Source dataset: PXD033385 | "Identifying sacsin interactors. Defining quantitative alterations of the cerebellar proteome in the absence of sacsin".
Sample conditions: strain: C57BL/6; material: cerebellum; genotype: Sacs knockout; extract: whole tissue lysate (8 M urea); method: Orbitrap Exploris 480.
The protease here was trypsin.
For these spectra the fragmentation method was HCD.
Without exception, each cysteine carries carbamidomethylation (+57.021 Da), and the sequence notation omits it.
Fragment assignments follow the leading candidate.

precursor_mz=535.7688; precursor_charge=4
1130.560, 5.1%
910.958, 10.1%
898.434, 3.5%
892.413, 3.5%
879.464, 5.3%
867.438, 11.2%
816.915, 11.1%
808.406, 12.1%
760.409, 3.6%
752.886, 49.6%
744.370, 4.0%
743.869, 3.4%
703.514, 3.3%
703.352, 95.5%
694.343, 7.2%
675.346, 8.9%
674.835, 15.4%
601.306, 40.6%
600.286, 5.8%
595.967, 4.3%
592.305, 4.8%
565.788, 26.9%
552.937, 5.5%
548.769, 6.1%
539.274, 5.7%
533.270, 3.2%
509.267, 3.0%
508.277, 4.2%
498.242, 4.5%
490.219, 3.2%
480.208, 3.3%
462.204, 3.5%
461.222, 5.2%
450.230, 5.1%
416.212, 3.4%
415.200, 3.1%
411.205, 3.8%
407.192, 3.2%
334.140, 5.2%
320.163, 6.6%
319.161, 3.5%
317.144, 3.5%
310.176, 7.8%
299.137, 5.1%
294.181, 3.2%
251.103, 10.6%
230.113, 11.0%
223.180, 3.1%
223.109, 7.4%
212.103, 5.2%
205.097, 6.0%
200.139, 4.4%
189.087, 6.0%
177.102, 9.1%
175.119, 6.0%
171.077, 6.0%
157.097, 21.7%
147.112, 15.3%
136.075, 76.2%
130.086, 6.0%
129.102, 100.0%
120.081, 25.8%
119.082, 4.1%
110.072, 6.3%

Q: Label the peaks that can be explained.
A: [(110.07, "imm(H)"), (120.08, "imm(F)"), (129.10, "a2"), (130.09, "y1-NH3"), (136.08, "imm(Y)"), (147.11, "y1"), (157.10, "b2"), (171.08, "int. ST-H2O"), (177.10, "int. GF-CO"), (189.09, "int. ST"), (205.10, "int. GF"), (212.10, "int. NP"), (223.11, "int. YS-CO"), (230.11, "int. TQ"), (251.10, "int. YS"), (299.14, "int. STQ-H2O"), (310.18, "y2"), (317.14, "int. STQ"), (320.16, "b3"), (407.19, "b4"), (416.21, "int. STQV"), (450.23, "y12 3+"), (480.21, "int. YSTQ"), (508.28, "y4"), (565.79, "y10 2+"), (592.31, "y11-H2O 2+"), (601.31, "y11 2+"), (674.84, "y12 2+"), (694.34, "y13-H2O 2+"), (703.35, "y13 2+"), (744.37, "y14-NH3 2+"), (752.89, "y14 2+"), (760.41, "y6-H2O"), (808.41, "y15-NH3 2+"), (816.92, "y15 2+"), (867.44, "y16 2+"), (879.46, "y7"), (910.96, "y17 2+"), (1130.56, "y10")]

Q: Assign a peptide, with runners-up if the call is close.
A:
1) GVYSTQVGFAGGHTRNPTYK (prob. 99%)